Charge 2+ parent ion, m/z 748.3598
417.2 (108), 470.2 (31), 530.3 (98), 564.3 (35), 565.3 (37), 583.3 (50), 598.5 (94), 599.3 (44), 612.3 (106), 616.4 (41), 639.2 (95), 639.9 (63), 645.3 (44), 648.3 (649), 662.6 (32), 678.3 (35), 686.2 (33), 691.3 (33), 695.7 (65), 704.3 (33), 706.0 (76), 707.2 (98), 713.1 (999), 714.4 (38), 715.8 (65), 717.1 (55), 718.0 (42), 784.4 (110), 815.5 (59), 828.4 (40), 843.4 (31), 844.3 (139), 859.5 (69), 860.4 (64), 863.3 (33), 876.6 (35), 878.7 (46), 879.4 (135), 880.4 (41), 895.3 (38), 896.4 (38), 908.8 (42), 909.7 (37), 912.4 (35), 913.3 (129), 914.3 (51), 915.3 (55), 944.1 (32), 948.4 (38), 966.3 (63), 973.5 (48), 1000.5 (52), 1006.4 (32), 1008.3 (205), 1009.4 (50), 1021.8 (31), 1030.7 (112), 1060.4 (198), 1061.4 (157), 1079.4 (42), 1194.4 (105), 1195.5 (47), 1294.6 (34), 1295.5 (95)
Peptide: SITGEEM(ox)SDIYVK(+8)
Assignment confidence: very strong
Next best: none
Modified residues: oxidation on M7 and a heavy SILAC label on K13 | Chemical formula: C57[13C]6H102N12[15N]2O25S | Explained intensity: 34% | Bonds covered: 7 of 12 | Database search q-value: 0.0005 | Source protein: Myoferlin (MYOF, Q9NZM1) | Protein's organism: Homo sapiens | Measured neutral mass: 1494.705 Da
Peak identities:
417.2 108 y3
470.2 31 b5-H2O
530.3 98 y4
564.3 35 unassigned
565.3 37 unassigned
583.3 50 unassigned
598.5 94 unassigned
599.3 44 b6-H2O
612.3 106 unassigned
616.4 41 unassigned
639.2 95 y11-H2O++
639.9 63 unassigned
645.3 44 y5
648.3 649 y11++
662.6 32 unassigned
678.3 35 unassigned
686.2 33 unassigned
691.3 33 unassigned
695.7 65 unassigned
704.3 33 unassigned
706.0 76 unassigned
707.2 98 unassigned
713.1 999 unassigned
714.4 38 y6-H2O
715.8 65 unassigned
717.1 55 unassigned
718.0 42 unassigned
784.4 110 unassigned
815.5 59 unassigned
828.4 40 unassigned
843.4 31 unassigned
844.3 139 unassigned
859.5 69 unassigned
860.4 64 unassigned
863.3 33 unassigned
876.6 35 unassigned
878.7 46 unassigned
879.4 135 y7
880.4 41 y7 isotope
895.3 38 unassigned
896.4 38 unassigned
908.8 42 unassigned
909.7 37 unassigned
912.4 35 unassigned
913.3 129 unassigned
914.3 51 unassigned
915.3 55 unassigned
944.1 32 unassigned
948.4 38 b9-H2O
966.3 63 b9
973.5 48 unassigned
1000.5 52 unassigned
1006.4 32 unassigned
1008.3 205 y8
1009.4 50 y8 isotope
1021.8 31 unassigned
1030.7 112 unassigned
1060.4 198 unassigned
1061.4 157 unassigned
1079.4 42 b10
1194.4 105 y10
1195.5 47 y10 isotope
1294.6 34 unassigned
1295.5 95 y11

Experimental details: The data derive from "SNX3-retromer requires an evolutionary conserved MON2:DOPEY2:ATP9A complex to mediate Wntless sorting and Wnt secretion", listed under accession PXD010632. Organism: Homo sapiens. The sample: strain: RPE-1; material: cell lysate; extract: GFP nanotrap immunoprecipitation; silac channels: GFP (light), GFP-SNX3 (medium), GFP-SNX12 (heavy). The proteins had been digested by trypsin. Instrument: LTQ Orbitrap Velos; fragmentation: CID. The fragment scans are low resolution (about ±0.5 m/z).